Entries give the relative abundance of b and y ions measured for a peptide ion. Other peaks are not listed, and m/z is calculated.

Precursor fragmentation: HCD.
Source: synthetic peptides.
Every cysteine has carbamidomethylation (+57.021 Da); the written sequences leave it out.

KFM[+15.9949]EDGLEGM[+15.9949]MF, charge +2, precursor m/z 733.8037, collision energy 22
166.086 8 y1
276.171 2 b2
297.127 61 y2
423.206 5 b3
444.162 6 y3
501.184 20 y4
512.226 16 b9^2+
552.249 6 b4
585.744 100 b10^2+
630.226 13 y5
651.264 38 b11^2+
667.276 9 b5
743.310 1 y6
800.332 3 y7
837.381 25 b7
915.359 4 y8
966.424 43 b8
1023.445 21 b9
1044.401 1 y9
1170.481 74 b10
1301.521 11 b11

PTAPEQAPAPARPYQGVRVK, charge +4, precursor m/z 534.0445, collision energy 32
147.113 3 y1
199.108 3 b2
270.145 4 b3
367.198 3 b4
424.251 14 y11^3+
480.281 11 y13^3+
496.240 17 b5
624.299 14 b6
635.873 60 y11^2+
671.391 13 y12^2+
695.336 9 b7
719.917 100 y13^2+
755.436 10 y14^2+
819.465 3 y15^2+

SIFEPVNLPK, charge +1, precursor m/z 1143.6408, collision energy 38
147.113 20 y1
201.123 72 b2
244.166 100 y2
348.192 48 b3
471.293 15 y4
477.234 15 b4
667.414 21 y6

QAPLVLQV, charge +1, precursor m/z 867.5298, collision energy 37
118.086 2 y1
200.103 60 b2
246.145 33 y2
297.156 100 b3
359.229 13 y3
410.240 34 b4
509.308 29 b5
622.392 8 b6
668.434 9 y6

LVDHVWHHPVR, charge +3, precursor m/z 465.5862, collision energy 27
175.119 17 y1
213.160 10 b2
254.653 30 y4^2+
323.183 6 y5^2+
371.240 70 y3
416.222 21 y6^2+
444.230 4 b7^2+
508.299 22 y4
512.759 16 b8^2+
534.286 35 y8^2+
591.799 100 y9^2+
641.334 31 y10^2+
645.358 14 y5
750.393 3 b6
831.437 25 y6
887.452 24 b7
930.506 4 y7

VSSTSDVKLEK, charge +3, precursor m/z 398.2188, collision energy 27
147.113 26 y1
187.108 25 b2
276.155 10 y2
308.705 25 y5^2+
389.239 15 y3
409.735 18 y7^2+
460.258 51 y8^2+
503.774 62 y9^2+
517.334 16 y4
523.772 4 b10^2+
547.290 100 y10^2+
616.403 15 y5
731.430 21 y6
818.462 69 y7
919.509 26 y8

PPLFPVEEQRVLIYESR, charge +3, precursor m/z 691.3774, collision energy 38
175.119 48 y1
195.113 8 b2
262.151 69 y2
308.197 20 b3
391.194 4 y3
455.265 13 b4
518.301 3 y8^2+
554.257 13 y4
582.330 32 y9^2+
646.852 12 y10^2+
646.854 12 b11^2+
667.341 11 y5
711.373 13 y11^2+
760.907 11 y12^2+
780.425 13 y6
780.429 13 b7
809.433 100 y13^2+
879.493 9 y7
882.968 51 y14^2+
939.510 44 y15^2+
988.036 45 y16^2+

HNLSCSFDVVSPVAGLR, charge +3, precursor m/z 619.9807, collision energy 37
175.119 15 y1
226.616 2 b4^2+
252.109 28 b2
306.695 20 y6^2+
345.224 9 y3
350.211 3 y7^2+
365.193 18 b3
416.262 31 y4
452.225 15 b4
515.330 19 y5
612.256 14 b5
612.383 78 y6
699.288 26 b6
699.415 100 y7
798.483 54 y8
846.356 4 b7
897.552 10 y9
961.383 67 b8
1012.579 13 y10
1060.452 20 b9

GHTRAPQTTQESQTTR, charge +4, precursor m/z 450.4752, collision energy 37
175.119 61 y1
195.088 59 b2
262.140 9 b5^2+
276.167 29 y2
296.135 6 b3
310.667 9 b6^2+
374.696 60 b7^2+
377.214 100 y3
425.220 32 b8^2+
452.236 11 b4
475.744 21 b9^2+
505.273 59 y4
523.274 19 b5
539.773 8 b10^2+
592.305 46 y5
721.348 15 y6
748.385 34 b7
849.433 13 b8
950.480 5 b9

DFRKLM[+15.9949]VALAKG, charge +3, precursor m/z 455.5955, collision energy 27
204.134 60 y2
263.103 9 b2
275.171 25 y3
279.684 2 y6^2+
330.695 17 b5^2+
353.202 5 y7^2+
388.255 32 y4
404.213 17 b6^2+
409.744 6 y8^2+
419.204 11 b3
453.747 37 b7^2+
459.293 63 y5
489.266 100 b8^2+
545.807 89 b9^2+
547.299 19 b4
551.842 9 y10^2+
558.361 33 y6
581.326 93 b10^2+
660.383 11 b5
705.396 5 y7
807.418 9 b6
906.487 4 b7
977.524 9 b8

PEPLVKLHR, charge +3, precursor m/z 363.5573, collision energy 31
156.593 5 y2^2+
175.119 66 y1
213.135 3 y3^2+
227.103 48 b2
277.182 10 y4^2+
312.178 47 y2
324.155 12 b3
326.716 13 y5^2+
383.258 15 y6^2+
425.262 87 y3
431.785 31 y7^2+
437.239 13 b4
553.357 99 y4
652.425 100 y5
765.509 46 y6

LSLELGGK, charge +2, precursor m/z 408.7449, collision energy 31
147.113 9 y1
201.123 38 b2
204.134 21 y2
261.156 69 y3
308.687 2 y6^2+
314.207 1 b3
374.240 74 y4
443.250 3 b4
503.282 38 y5
616.366 61 y6
703.398 100 y7